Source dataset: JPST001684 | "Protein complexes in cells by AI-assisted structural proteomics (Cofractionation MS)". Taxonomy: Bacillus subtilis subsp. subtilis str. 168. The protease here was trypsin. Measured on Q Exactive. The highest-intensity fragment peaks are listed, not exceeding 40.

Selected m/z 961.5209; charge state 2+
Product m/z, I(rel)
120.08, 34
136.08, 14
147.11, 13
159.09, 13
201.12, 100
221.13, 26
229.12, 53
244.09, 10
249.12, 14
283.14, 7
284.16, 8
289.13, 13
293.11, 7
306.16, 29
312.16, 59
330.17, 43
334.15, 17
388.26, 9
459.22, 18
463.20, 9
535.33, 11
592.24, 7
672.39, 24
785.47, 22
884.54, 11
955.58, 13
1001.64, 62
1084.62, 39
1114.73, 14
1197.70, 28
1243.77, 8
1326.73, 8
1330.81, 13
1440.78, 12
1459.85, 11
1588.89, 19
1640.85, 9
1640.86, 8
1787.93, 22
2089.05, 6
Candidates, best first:
  WFEESELPLLLAYALK: 90%
Calculated mass: 1921.0237 Da | Mass error: +1.8 ppm | Cleavages seen: 7 of 15 | Source protein: Uncharacterized metallophosphoesterase YunD (yunD, O32133) | Position in protein: 292-307 | Organism: Bacillus subtilis | Precursor neutral mass: 1921.027 Da | Order not fixed by the main ion series: W1-F2, P8-L15
Marked peaks: {"F immonium": 120.08, "Y immonium": 136.08, "y1": 147.11, "W immonium": 159.09, "a2": 306.16, "internal SEL-18": 312.16, "internal SEL": 330.17, "b2": 334.15, "b3": 463.20, "b4": 592.24, "y9": 1001.64, "y10": 1114.73, "y11": 1243.77, "y12": 1330.81, "y13": 1459.85, "y14": 1588.89}